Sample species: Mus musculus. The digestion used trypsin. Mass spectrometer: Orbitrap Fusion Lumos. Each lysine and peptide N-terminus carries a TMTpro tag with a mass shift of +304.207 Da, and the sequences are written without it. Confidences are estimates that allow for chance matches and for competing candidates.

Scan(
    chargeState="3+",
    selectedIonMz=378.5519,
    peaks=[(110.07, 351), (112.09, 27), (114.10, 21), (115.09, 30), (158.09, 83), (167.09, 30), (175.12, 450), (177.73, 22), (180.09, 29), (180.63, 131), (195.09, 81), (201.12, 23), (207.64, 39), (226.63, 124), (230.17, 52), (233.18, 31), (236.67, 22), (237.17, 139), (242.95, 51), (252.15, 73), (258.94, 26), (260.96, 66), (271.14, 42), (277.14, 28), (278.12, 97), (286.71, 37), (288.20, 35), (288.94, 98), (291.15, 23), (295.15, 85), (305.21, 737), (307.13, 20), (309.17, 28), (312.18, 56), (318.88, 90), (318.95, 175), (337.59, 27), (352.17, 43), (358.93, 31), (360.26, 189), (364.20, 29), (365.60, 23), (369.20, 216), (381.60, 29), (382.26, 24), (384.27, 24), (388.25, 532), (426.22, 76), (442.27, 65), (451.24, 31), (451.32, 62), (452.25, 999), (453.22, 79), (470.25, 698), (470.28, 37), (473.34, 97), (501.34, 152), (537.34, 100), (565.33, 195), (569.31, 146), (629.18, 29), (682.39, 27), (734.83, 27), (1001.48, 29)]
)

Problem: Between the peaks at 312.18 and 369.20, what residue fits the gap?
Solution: The gap equals 57.02 and corresponds to glycine (G), which has a residue mass of 57.02.

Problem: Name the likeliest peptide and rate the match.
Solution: M(ox)IVTGHR, probability 99%

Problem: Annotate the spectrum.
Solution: 110.07 H immonium, 112.09 R-NH3 immonium, 158.09 y1-NH3, 167.09 int(GH-CO), 175.12 y1, 195.09 int(GH), 201.12 int(VT), 295.15 y2-NH3, 305.21 tag ion, 312.18 y2, 352.17 y3-NH3, 369.20 y3, 452.25 b1, 453.22 y4-NH3, 470.25 y4, 501.34 b2-CH4SO, 537.34 a2, 565.33 b2, 569.31 y5, 682.39 y6

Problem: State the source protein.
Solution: Lon protease homolog, mitochondrial (Lonp1, Q8CGK3), residues 194 to 200.

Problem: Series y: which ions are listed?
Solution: y1, y2, y3, y4, y5 and y6.

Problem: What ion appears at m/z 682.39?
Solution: That's y6 at m/z 682.39, in other words the last 6 residues (IVTGHR), charge 1+.

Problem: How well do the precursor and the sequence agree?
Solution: m/z (calc) = 378.5522; error = -0.8 ppm.